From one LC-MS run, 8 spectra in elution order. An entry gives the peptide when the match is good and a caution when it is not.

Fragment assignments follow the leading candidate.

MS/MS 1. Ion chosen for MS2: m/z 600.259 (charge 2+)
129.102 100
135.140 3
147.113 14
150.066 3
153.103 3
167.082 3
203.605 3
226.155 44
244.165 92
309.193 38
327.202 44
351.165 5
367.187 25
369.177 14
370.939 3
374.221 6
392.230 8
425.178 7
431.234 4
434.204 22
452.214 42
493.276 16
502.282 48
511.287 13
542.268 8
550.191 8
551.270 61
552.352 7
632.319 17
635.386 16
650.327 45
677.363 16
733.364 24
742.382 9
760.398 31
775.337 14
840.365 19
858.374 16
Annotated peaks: 147.11 is y1 +K, 244.17 is y2 +P, 425.18 is y3 +T[+79.9663], 650.33 is y5 +PK, 369.18 is b3 +[-17.0265]-QEK, 550.19 is b4 +T[+79.9663], 775.34 is b6 +PK, 129.10 is y1-H2O, 226.16 is y2-H2O, 327.20 is y3-H3PO4, 552.35 is y5-H3PO4, 632.32 is y5-H2O, 733.36 is y6-H3PO4, 367.19 is y6-H3PO4++, 431.23 is y7-H3PO4++, 351.17 is b3-H2O, 452.21 is b4-H3PO4, 677.36 is b6-H3PO4, 858.37 is b7-H3PO4, 551.27 is p-H3PO4++
Rank 1: [-17.0265]-QEKT[+79.9663]PKT[+79.9663]PK, probability 99%
Modified residues: cyclisation to pyroglutamate on the N-terminus, phosphorylation on T4 and phosphorylation on T7
Calculated mass: 1198.5036 Da
Backbone bonds with an ion: 5 of 8

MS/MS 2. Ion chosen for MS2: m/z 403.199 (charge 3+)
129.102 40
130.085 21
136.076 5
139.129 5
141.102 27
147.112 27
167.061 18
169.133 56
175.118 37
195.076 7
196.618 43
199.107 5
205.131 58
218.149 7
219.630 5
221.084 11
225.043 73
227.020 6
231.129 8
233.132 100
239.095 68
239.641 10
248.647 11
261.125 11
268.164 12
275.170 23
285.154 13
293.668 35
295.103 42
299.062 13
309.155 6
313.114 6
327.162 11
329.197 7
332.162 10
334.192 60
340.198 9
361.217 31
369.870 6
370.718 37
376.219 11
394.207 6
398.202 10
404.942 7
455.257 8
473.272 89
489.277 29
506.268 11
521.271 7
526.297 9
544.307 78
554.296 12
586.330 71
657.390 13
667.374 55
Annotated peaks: 175.12 is y1 +R, 361.22 is y3 +SV, 489.28 is y4 +Q, 586.33 is y5 +P, 293.67 is y5++, 285.15 is y5-NH3++, 340.20 is b4-H3PO4
Rank 1: KAAS[+79.9663]PSPQSVR, probability 55% / KAASPS[+79.9663]PQSVR, probability 45%

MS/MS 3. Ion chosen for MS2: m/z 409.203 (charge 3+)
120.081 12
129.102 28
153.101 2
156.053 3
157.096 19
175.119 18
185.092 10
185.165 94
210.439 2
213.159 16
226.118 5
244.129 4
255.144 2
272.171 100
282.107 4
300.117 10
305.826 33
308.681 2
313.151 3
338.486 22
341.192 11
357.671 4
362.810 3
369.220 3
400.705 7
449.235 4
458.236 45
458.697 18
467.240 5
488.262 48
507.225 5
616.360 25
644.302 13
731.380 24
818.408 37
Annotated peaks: 175.12 is y1 +R, 272.17 is y2 +P, 357.67 is y5++ +KFS[+79.9663], 458.70 is y7++ +SD, 507.23 is y8++ +P, 338.49 is y8+++, 213.16 is b2 +LV, 255.14 is y2-NH3, 341.19 is y3-H3PO4, 488.26 is y4-H3PO4, 616.36 is y5-H3PO4, 308.68 is y5-H3PO4++, 731.38 is y6-H3PO4, 818.41 is y7-H3PO4, 458.24 is y8-H3PO4++, 185.17 is a2, 157.10 is int. PS-CO, 185.09 is int. PS, 244.13 is int. DK, 282.11 is int. PSD-H2O, 300.12 is int. PSD, 120.08 is Imm-F
Rank 1: LVPSDKFS[+79.9663]PR, probability 99%
Modified residues: phosphorylation on S8
Calculated mass: 1224.5904 Da
Backbone bonds with an ion: 5 of 9

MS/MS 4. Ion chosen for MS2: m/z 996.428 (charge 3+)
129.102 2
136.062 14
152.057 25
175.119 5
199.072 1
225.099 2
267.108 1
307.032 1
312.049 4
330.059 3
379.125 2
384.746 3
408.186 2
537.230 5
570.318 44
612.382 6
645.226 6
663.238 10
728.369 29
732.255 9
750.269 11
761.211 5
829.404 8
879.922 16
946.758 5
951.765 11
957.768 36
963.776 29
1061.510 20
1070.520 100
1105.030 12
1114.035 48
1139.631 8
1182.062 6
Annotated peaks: 175.12 is y1 +R, 612.38 is y5, 384.75 is y6++ +R, 1139.63 is y10, 570.32 is y10++, 728.37 is y13++ +NSD, 829.40 is y15++ +SD, 879.92 is y16++ +T, 1070.52 is y20++, 1114.04 is y21++ +S, 199.07 is b2 +[-17.0265]-QS, 761.21 is b6, 1061.51 is y20-H2O++, 1105.03 is y21-H2O++, 663.24 is b6-H3PO4, 750.27 is b7-H3PO4, 963.78 is p-H3PO4+++, 225.10 is int. HS, 267.11 is int. EH
Rank 1: [-17.0265]-QSS[+79.9663]EEHSPNGLTSDNSDGQGERPLNLR, probability 80% / [-17.0265]-QS[+79.9663]SEEHSPNGLTSDNSDGQGERPLNLR, probability 5%

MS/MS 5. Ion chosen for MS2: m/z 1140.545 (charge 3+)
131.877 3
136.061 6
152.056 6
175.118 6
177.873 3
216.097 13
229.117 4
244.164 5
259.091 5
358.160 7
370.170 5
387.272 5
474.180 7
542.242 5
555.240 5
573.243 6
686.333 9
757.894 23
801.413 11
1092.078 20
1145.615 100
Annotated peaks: 175.12 is y1 +R, 387.27 is y3 +VL, 1145.62 is y11, 757.89 is y15++, 801.41 is y16++ +S, 216.10 is b2 +SQ, 474.18 is b4 +EE, 573.24 is b5 +V, 686.33 is b6 +L, 555.24 is b5-H2O, 229.12 is int. EV, 259.09 is int. EE, 358.16 is int. EEV, 370.17 is int. PSGQ
Rank 1: SQEEVLPSSTTPS[+79.9663]PGGALSPSGQPSSSATEVVLR, probability 35% / SQEEVLPSSTT[+79.9663]PSPGGALSPSGQPSSSATEVVLR, probability 20% / SQEEVLPSSTTPSPGGALS[+79.9663]PSGQPSSSATEVVLR, probability 15% / SQEEVLPS[+79.9663]STTPSPGGALSPSGQPSSSATEVVLR, probability 10%

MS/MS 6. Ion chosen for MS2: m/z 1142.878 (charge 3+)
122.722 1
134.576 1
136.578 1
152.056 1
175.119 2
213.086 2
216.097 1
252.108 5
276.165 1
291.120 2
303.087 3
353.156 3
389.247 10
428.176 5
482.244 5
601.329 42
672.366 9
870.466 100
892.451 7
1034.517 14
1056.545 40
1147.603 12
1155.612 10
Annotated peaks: 175.12 is y1 +R, 276.17 is y2 +T, 389.25 is y3 +I, 601.33 is y5 +PD, 672.37 is y6 +A, 870.47 is y8 +PT, 1056.55 is y9 +W, 1155.61 is y10 +V, 252.11 is b2 +HN, 353.16 is b3 +T, 892.45 is b8, 482.24 is b9++ +A, 1034.52 is b10 +A, 1147.60 is b11 +L, 213.09 is int. PD, 216.10 is int. NT, 428.18 is int. PDSQ
Rank 1: HNTPSLLEAALTQEAST[+79.9663]PDSQVWPTAPDITR, probability 45% / HNTPSLLEAALTQEAS[+79.9663]TPDSQVWPTAPDITR, probability 20% / HNTPSLLEAALTQEASTPDS[+79.9663]QVWPTAPDITR, probability 20% / HNTPSLLEAALT[+79.9663]QEASTPDSQVWPTAPDITR, probability 5%

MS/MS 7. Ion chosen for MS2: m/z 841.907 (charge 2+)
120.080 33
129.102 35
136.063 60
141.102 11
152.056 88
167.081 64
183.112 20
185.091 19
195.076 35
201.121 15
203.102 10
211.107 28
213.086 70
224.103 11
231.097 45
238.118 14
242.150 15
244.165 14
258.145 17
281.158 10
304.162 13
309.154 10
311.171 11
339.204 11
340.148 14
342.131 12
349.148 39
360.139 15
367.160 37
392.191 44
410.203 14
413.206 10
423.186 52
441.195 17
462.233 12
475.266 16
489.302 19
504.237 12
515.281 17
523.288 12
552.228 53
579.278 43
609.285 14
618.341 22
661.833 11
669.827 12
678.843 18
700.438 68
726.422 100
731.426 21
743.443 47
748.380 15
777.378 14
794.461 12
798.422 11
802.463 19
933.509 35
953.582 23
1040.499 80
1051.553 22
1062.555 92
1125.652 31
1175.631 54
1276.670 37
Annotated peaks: 489.30 is y4, 618.34 is y5 +E, 731.43 is y6 +I, 802.46 is y7 +A, 933.51 is y8 +M, 1062.56 is y9 +E, 1175.63 is y10 +I, 1276.67 is y11 +T, 129.10 is y1-H2O, 258.15 is y2-NH3, 238.12 is b3-H3PO4, 309.15 is b4-H3PO4, 410.20 is b5-H3PO4, 523.29 is b6-H3PO4
Rank 1: AS[+79.9663]PATIEMAIETLQK, probability 99%
Modified residues: phosphorylation on S2
Calculated mass: 1681.7998 Da
Backbone bonds with an ion: 8 of 14

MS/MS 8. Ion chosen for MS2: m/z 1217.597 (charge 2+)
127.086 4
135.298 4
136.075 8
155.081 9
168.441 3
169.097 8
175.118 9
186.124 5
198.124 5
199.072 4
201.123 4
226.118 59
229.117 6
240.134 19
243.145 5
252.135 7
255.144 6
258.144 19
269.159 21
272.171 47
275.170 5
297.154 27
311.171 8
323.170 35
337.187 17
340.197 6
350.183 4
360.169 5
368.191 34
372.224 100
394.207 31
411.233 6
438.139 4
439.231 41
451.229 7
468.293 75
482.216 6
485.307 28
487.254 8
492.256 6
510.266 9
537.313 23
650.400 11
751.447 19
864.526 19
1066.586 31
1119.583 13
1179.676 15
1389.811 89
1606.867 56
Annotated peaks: 175.12 is y1 +R, 272.17 is y2 +P, 468.29 is y4 +PV, 155.08 is b2 +GP, 226.12 is b3 +A, 297.15 is b4 +A, 368.19 is b5 +A, 439.23 is b6 +A, 510.27 is b7 +A, 255.14 is y2-NH3, 537.31 is y5-H3PO4, 650.40 is y6-H3PO4, 751.45 is y7-H3PO4, 864.53 is y8-H3PO4, 1066.59 is y10-H3PO4, 1179.68 is y11-H3PO4, 1389.81 is y13-H3PO4, 1606.87 is y15-H3PO4, 350.18 is b5-H2O, 492.26 is b7-H2O, 127.09 is a2, 198.12 is a3, 269.16 is a4, 340.20 is a5, 411.23 is a6, 169.10 is int. PA, 201.12 is int. LS, 229.12 is int. DL, 240.13 is int. PAA, 311.17 is int. PAAA, 136.08 is Imm-Y
Rank 1: GPAAAAAGYGC[+57.0215]PLLSDLTLS[+79.9663]PVPR, probability 99%
Modified residues: carbamidomethylation on C11 and phosphorylation on S20
Calculated mass: 2433.1763 Da
Backbone bonds with an ion: 9 of 23

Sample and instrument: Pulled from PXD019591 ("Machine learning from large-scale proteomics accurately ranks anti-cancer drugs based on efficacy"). The sample derives from Homo sapiens. The proteins underwent trypsin digestion. Acquisition instrument: Q Exactive Plus.